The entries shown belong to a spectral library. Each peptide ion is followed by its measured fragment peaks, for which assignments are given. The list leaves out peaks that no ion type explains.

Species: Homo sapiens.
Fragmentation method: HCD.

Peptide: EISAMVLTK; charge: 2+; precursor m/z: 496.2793
129.10	54	y(1)-H2O
130.09	20	y(1)-NH3
131.08	28	int SA-CO
147.11	24	y(1)
159.08	8	int SA
175.09	9	int AM-CO
203.09	5	int AM
203.12	4	int MV-CO
215.14	100	a(2)
225.12	20	b(2)-H2O
230.15	18	y(2)-H2O
231.12	7	int MV
243.13	4	b(2)
248.16	52	y(2)
290.12	19	int SAM
302.16	4	int AMV
312.16	18	b(3)-H2O
343.23	8	y(3)-H2O
361.25	56	y(3)
383.19	31	b(4)-H2O
389.19	17	int SAMV
460.31	40	y(4)
591.35	67	y(5)
662.39	10	y(6)
749.42	52	y(7)
Certainty: 99%